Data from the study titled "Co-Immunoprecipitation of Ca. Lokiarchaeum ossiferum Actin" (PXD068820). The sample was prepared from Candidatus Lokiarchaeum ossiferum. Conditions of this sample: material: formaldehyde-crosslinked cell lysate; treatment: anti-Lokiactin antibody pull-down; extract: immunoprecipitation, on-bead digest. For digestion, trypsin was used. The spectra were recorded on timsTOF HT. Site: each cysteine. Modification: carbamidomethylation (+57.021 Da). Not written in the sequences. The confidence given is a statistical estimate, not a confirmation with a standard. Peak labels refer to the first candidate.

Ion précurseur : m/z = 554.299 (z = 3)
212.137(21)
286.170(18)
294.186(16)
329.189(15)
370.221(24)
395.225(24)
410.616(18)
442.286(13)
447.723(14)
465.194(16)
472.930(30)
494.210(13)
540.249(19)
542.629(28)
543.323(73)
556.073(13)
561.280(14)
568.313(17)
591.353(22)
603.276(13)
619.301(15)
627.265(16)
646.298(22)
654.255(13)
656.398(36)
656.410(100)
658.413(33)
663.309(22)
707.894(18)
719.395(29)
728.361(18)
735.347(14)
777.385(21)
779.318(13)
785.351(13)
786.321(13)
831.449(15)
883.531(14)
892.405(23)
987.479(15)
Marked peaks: 656.410 -> y6, 543.323 -> y5, 892.405 -> b9, 663.309 -> b6, 591.353 -> y12-NH3++, 707.894 -> y14-H2O++, 987.479 -> b10-H2O, 329.189 -> y3, 442.286 -> y4
Peptide call: DLM[+15.9949]SSLATGILTIGPR
Chance of being right: 90%
Modified residues: oxidation on M3
Elemental formula: C71H125N19O24S
Share of listed intensity explained: 34%
Cleavages seen: 6 of 15
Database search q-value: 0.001
Source protein: ATP citrate synthase (NEF87_000072, A0ABY6HJT3)
Protein positions: 435-450
Species: Candidatus Lokiarchaeum
Measured neutral mass: 1659.875 Da
Stretches of unproven order: D1-L6, A7-G9, G14-R16